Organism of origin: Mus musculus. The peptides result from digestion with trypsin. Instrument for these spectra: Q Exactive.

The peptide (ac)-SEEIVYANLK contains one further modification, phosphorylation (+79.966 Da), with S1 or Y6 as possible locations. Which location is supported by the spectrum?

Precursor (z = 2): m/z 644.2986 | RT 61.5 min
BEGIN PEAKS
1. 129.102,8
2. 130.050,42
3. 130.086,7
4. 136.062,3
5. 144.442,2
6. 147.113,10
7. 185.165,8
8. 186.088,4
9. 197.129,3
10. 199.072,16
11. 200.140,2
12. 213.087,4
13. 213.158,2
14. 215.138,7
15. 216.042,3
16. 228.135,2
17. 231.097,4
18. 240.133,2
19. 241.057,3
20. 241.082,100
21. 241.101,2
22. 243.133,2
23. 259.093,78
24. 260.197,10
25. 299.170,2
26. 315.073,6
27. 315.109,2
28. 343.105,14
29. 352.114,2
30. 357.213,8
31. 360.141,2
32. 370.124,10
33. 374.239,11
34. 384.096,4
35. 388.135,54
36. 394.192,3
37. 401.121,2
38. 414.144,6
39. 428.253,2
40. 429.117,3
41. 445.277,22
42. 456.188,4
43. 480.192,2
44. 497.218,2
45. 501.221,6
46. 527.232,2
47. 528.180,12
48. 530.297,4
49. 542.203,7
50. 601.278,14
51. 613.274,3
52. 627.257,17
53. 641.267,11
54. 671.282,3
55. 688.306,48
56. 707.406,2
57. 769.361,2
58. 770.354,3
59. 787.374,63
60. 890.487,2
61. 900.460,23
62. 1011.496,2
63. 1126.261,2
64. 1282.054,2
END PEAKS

The site is Y6, and the peptide is written (ac)-SEEIVY(ph)ANLK. The observation of b2 at 259.093, b3 at 388.135 and y6 at 787.374 is consistent with Y6 and inconsistent with S1.

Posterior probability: 0.99
Fragment ions: y1 +K = 147.11; y2 +L = 260.20; y3 +N = 374.24; y4 +A = 445.28; y5 +Y(ph) = 688.31; y6 +V = 787.37; y6++ = 394.19; y7 +I = 900.46; b1 +(ac)-S = 130.05; b2 +E = 259.09; b3 +E = 388.14; b4 +I = 501.22; y1-H2O = 129.10; y1-NH3 = 130.09; y3-NH3 = 357.21; y4-NH3 = 428.25; y5-NH3 = 671.28; y6-NH3 = 770.35; y8-H2O = 1011.50; b2-H2O = 241.08; b3-H2O = 370.12; a2 = 231.10; a3 = 360.14; internal IV-CO = 185.17; internal AN = 186.09; internal NL-CO = 200.14; internal IV = 213.16; internal EI-CO = 215.14; internal NL = 228.14; internal EI = 243.13; internal ANL = 299.17; internal Y(ph)A = 315.07; internal VY(ph)-CO = 315.11; internal VY(ph) = 343.11; internal VY(ph)A = 414.14; internal Y(ph)AN = 429.12; internal IVY(ph) = 456.19; internal Y(ph)ANL = 542.20; Imm-Y(ph) = 216.04